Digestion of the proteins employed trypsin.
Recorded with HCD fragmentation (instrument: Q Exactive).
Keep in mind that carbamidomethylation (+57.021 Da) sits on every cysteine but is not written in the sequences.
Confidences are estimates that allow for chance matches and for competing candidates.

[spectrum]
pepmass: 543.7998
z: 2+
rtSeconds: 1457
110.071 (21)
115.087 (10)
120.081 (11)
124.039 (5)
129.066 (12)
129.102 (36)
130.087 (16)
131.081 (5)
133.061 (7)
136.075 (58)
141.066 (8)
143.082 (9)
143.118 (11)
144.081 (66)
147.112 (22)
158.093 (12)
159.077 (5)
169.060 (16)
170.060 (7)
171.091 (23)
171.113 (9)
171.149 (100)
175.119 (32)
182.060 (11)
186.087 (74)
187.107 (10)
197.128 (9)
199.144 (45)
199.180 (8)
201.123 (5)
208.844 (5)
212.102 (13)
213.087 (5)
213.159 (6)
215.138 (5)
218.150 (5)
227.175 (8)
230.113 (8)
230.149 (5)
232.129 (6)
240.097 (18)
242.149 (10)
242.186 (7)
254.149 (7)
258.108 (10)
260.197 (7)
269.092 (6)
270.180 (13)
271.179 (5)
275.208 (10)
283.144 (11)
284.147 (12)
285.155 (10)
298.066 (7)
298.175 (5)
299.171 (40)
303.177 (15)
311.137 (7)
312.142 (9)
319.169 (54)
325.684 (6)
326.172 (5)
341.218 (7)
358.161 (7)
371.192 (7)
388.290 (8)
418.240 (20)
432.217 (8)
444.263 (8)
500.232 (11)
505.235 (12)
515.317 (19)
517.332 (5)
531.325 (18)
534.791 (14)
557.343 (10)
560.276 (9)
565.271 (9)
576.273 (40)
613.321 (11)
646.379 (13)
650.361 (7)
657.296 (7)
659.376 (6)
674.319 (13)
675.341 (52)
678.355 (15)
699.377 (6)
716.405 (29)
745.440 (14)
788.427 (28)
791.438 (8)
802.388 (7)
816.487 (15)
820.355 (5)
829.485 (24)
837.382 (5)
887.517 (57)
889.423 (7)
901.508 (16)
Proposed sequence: GQLLVAADGSR (secure, 99%)
PTMs: none
Calculated monoisotopic mass: 1085.5829 Da
Share of listed intensity explained: 27%
Cleavages seen: 7 of 10
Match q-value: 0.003
Neutral mass: 1085.585 Da
Assignments: 186.087 = b2; 319.169 = y3; 675.341 = y7; 576.273 = y6; 299.171 = b3; 175.119 = y1; 788.427 = y8; 169.060 = b2-NH3; 901.508 = y9; 534.791 = p-H2O(2+); 158.093 = a2; 505.235 = y5; 258.108 = internal AAD; 242.149 = internal VAA; 271.179 = a3